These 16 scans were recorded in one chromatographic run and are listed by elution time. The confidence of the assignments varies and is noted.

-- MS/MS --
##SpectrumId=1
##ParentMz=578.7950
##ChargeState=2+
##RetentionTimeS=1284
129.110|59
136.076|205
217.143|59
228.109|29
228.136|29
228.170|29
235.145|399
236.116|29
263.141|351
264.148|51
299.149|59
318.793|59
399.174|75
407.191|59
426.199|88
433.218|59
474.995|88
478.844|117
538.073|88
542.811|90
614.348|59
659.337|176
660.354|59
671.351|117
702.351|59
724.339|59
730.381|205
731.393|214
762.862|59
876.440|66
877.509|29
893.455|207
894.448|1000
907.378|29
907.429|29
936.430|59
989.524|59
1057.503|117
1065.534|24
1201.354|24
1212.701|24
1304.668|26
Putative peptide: unassigned

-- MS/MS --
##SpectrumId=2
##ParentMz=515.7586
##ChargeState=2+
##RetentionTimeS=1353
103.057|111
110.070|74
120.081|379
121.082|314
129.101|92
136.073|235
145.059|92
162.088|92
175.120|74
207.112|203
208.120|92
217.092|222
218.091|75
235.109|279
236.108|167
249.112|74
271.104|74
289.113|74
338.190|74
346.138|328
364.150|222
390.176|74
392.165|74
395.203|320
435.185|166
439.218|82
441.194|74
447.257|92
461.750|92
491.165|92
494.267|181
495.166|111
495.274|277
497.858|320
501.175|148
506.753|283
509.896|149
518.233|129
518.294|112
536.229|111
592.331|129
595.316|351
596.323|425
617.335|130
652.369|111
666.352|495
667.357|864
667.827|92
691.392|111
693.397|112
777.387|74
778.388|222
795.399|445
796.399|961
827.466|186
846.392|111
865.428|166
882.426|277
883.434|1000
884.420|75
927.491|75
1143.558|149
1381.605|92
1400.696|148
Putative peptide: no confident match

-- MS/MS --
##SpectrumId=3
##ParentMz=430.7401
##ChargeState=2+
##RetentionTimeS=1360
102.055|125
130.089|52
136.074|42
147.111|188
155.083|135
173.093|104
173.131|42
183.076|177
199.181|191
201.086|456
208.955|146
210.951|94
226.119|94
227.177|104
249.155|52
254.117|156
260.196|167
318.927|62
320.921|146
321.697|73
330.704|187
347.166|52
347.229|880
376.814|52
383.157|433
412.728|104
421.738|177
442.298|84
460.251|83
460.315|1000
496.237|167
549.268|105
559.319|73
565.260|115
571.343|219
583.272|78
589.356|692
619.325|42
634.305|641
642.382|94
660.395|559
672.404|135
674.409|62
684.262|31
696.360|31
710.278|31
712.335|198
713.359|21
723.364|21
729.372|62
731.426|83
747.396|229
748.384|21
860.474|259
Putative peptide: EAAELSLK
Probability correct: 99%
PTMs: none
Bonds covered: 7 of 7
Peak identities: {"a1": 102.055, "y1": 147.111, "a2": 173.093, "b2-18": 183.076, "b2": 201.086, "b3-18": 254.117, "y2": 260.196, "y6-18(2+)": 321.697, "y6(2+)": 330.704, "y3": 347.229, "b4-18": 383.157, "parent-18(2+)": 421.738, "y4-18": 442.298, "y4": 460.315, "b5-18": 496.237, "y5-18": 571.343, "b6-18": 583.272, "y5": 589.356, "y6-18": 642.382, "y6": 660.395, "b7-18": 696.360, "y7": 731.426, "parent": 860.474}

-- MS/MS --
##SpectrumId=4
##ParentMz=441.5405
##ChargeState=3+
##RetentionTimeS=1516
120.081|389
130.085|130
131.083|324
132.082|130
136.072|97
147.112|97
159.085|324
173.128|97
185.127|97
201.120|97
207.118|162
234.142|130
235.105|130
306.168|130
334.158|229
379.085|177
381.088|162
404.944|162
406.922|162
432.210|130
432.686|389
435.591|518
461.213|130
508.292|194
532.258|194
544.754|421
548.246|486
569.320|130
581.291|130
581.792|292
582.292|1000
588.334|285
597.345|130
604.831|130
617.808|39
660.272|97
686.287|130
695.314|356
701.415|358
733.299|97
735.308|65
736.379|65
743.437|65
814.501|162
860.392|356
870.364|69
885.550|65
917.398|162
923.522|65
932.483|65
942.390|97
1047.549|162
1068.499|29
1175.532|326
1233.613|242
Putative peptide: FSDISWTHDSK
Probability correct: 50%
Lower-ranked matches: none of these (50%)
Peak identities: {"imm. F": 120.081, "y1-17": 130.085, "y1": 147.112, "y2": 234.142, "b2": 235.105, "y9(2+)": 544.754, "y7": 860.392, "y10": 1175.532}

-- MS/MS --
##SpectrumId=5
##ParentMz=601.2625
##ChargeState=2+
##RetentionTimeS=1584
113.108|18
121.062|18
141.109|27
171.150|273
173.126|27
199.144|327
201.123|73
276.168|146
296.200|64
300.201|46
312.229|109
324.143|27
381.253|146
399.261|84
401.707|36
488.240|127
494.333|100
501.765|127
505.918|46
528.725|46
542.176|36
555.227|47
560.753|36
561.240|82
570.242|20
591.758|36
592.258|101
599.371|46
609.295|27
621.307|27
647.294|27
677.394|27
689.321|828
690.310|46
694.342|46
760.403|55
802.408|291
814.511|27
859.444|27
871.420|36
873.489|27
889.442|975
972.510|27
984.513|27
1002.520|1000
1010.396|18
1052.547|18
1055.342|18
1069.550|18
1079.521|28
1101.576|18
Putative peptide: none found

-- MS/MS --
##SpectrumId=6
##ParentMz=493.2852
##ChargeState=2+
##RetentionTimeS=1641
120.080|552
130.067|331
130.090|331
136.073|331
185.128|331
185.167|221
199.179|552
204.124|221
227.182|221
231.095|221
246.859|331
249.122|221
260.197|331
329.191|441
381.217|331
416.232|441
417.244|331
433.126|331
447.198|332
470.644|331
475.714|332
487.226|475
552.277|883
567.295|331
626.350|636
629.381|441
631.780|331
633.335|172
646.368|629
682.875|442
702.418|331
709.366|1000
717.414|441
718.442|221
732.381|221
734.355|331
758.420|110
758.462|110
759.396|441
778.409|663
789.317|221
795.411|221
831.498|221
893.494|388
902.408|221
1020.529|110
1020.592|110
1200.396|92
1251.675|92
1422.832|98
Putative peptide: no reliable match

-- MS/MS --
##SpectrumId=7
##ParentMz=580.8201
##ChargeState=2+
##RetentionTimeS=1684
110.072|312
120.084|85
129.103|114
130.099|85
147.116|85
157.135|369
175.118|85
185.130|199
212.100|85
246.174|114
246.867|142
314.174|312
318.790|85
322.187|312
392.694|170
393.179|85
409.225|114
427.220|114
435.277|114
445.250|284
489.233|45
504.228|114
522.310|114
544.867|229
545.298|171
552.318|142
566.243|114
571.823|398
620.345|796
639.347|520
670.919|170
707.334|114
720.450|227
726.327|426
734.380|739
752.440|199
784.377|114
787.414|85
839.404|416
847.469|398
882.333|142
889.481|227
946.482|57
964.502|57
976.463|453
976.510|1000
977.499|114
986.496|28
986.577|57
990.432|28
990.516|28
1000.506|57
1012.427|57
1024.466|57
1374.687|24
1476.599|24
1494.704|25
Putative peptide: ALELNPNYVK
Probability correct: 85%
Lower-ranked matches: none of these (15%)
PTMs: none
Bonds covered: 5 of 9
Peak identities: {"y1-18": 129.103, "a2": 157.135, "b2": 185.130, "b3": 314.174, "y9(2+)": 545.298, "parent-18(2+)": 571.823, "y5": 620.345, "y6": 734.380, "y7": 847.469, "y8": 976.510}

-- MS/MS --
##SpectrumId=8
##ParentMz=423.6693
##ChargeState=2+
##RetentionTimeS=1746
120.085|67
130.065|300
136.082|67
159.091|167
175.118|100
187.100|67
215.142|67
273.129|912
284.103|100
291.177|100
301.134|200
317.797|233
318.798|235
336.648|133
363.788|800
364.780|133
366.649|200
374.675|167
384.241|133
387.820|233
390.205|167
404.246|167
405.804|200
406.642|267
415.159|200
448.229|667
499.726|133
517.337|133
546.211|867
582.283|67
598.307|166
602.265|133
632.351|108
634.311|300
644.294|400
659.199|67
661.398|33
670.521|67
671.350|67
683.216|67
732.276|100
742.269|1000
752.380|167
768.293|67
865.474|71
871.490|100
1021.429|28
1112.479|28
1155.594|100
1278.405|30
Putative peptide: none found

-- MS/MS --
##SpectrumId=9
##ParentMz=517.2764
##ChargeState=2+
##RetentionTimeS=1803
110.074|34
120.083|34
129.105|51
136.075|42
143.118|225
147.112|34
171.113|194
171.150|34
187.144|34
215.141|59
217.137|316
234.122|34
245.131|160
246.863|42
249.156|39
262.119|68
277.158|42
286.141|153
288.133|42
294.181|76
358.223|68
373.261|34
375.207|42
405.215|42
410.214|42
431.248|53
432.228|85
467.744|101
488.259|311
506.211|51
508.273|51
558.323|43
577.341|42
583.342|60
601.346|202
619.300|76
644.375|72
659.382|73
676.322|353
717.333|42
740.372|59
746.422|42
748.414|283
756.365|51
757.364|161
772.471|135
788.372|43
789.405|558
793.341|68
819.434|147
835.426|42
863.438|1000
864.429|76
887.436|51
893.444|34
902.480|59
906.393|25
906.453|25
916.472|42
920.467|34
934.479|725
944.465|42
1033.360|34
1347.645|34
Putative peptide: none found

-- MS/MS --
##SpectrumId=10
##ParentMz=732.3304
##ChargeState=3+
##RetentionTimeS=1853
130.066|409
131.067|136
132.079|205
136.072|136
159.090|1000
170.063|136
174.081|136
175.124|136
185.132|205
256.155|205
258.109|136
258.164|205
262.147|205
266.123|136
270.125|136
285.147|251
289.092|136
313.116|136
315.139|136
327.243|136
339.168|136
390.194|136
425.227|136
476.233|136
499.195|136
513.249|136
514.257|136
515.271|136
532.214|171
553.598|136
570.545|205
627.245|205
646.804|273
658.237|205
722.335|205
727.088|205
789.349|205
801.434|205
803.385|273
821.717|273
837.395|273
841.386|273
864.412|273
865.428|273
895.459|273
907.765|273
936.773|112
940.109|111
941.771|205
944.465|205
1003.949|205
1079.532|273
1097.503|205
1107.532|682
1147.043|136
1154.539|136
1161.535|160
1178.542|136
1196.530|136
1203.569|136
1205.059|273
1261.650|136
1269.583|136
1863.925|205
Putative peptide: no peptide assigned

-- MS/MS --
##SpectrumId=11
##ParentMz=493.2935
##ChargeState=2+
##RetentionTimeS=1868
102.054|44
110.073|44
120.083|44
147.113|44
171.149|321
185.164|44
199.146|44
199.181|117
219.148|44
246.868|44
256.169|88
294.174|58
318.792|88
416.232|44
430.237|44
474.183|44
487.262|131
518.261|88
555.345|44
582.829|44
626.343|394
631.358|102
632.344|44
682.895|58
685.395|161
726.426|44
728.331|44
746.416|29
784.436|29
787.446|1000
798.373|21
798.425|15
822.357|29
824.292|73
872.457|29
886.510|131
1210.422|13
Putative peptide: VVGVLWANK
Probability correct: 70%
Lower-ranked matches: none of these (30%)
Peak identities: {"y1": 147.113, "a2": 171.149, "b2": 199.146, "b3": 256.169, "y5": 631.358, "y7": 787.446, "y8": 886.510}

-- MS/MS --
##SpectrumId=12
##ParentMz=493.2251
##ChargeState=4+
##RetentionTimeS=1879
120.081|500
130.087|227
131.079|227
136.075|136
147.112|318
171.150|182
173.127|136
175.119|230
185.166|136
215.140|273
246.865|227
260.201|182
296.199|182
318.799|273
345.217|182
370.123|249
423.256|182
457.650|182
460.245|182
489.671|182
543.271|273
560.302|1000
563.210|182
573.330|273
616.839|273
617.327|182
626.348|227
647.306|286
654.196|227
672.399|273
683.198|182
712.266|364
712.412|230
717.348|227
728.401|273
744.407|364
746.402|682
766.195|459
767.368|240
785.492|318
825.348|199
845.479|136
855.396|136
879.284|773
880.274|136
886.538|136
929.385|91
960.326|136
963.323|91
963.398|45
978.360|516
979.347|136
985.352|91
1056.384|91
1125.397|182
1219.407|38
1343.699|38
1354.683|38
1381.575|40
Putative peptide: none found

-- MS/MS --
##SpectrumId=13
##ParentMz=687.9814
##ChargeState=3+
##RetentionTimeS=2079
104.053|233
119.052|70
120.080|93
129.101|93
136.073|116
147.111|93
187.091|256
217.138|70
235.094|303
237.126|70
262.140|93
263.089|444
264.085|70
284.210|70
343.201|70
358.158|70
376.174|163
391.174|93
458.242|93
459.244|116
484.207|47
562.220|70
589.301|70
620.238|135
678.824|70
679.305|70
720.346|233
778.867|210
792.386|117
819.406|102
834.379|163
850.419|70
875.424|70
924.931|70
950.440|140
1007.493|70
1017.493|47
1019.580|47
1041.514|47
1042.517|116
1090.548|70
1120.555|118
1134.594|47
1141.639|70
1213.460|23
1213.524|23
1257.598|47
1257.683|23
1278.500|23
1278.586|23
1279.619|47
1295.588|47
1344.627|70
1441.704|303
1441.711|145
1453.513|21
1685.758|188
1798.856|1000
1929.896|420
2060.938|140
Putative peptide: unknown

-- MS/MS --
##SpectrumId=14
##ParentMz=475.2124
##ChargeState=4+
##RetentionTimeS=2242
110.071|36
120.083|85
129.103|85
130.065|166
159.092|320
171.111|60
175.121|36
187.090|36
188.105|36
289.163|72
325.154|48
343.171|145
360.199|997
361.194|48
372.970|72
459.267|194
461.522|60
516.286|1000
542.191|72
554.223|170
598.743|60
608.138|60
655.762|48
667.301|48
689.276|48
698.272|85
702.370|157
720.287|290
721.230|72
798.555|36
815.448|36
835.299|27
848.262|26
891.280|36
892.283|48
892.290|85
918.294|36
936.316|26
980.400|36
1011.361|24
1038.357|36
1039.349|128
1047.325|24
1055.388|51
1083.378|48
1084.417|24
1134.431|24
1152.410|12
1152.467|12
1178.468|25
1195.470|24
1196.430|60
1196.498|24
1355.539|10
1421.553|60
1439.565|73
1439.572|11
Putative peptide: no reliable match

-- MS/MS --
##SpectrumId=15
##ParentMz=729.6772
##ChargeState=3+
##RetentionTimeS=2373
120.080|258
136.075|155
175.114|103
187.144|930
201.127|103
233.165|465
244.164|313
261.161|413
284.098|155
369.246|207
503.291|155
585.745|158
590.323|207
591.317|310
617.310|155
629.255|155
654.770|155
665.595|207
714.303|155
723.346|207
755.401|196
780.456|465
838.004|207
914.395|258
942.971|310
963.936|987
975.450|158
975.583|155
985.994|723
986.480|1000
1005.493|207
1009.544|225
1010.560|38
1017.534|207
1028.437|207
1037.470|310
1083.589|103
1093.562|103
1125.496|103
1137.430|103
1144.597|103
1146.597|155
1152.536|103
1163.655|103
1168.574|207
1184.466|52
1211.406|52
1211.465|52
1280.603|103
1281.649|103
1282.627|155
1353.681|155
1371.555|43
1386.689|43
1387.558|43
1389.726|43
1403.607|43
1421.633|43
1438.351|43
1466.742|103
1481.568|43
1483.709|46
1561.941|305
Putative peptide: no confident match

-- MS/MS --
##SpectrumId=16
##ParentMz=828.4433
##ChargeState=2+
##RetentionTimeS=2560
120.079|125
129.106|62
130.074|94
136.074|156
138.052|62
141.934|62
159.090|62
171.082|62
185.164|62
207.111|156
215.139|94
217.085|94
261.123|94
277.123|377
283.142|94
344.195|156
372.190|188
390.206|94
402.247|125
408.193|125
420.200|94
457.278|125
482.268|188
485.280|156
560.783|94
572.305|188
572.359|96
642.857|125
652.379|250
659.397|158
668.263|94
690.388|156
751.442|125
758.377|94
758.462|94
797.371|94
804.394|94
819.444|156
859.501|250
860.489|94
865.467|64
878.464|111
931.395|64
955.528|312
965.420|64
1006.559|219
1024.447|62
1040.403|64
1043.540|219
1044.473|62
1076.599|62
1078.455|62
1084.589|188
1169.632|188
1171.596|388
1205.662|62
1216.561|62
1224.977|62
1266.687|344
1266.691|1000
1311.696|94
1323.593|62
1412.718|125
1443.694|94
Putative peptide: (-17.03)-QFLLSEGFVGIHTPK
Probability correct: 95%
PTMs: cyclisation to pyroglutamate on the N-terminus
Bonds covered: 10 of 14
Peak identities: {"imm. F": 120.079, "a3": 344.195, "b3": 372.190, "a4": 457.278, "y4": 482.268, "b4": 485.280, "b5": 572.305, "y12(2+)": 642.857, "y6": 652.379, "y13-18(2+)": 690.388, "y7": 751.442, "b7": 758.377, "parent-18(2+)": 819.444, "y9": 955.528, "b10-18": 1043.540, "y10": 1084.589, "y11": 1171.596, "y12-18": 1266.687, "b12": 1311.696, "b13": 1412.718}

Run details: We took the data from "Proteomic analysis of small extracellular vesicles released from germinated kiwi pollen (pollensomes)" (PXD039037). organism=Actinidia chinensis. EVs pelleted by ultracentrifugation (100000 g) from germination medium, lysed in RIPA, S-trap trypsin digestion, RP-HPLC (C18 microflow) on TripleTOF 6600+, data-dependent acquisition (Top 30). Recorded for this sample: material: extracellular vesicles from pollen; treatment: germinated pollen; medium: germination medium (10% sucrose, boric acid, calcium nitrate). Digestion of the proteins employed trypsin. Mass spectrometer used: TripleTOF 6600.